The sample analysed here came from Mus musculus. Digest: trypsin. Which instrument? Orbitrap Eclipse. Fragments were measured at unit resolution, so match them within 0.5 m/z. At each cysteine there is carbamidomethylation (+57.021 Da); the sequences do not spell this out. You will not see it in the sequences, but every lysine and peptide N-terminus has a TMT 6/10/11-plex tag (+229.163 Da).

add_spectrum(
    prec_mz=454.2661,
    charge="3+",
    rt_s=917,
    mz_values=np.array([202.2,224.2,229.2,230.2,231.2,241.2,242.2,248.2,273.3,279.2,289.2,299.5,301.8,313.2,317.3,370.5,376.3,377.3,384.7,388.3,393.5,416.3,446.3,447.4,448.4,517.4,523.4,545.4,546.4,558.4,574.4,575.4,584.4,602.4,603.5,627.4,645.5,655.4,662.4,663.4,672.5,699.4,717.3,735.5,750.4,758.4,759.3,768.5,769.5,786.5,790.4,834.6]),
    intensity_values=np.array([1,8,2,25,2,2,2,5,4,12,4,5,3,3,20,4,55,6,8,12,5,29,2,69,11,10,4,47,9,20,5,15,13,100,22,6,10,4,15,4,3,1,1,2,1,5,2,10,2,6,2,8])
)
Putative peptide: EGEIQAGAK
Probability correct: 99%
Calculated monoisotopic mass: 1359.7764 Da
Mass error: +0.1 ppm
Organism: Mus musculus
Residues the ladder does not order: E1-G2, I4-Q5, A6-G7
Marked peaks: y1 376.3 | y2 447.4 | y2^2+ 224.2 | y4 575.4 | b2 416.3 | b3 545.4 | b5 786.5 | y4-17 558.4 | b5-18 768.5 | b5-18^2+ 384.7 | a2 388.3 | a3 517.4 | y1 iso1 377.3 | y2 iso1 448.4 | b3 iso1 546.4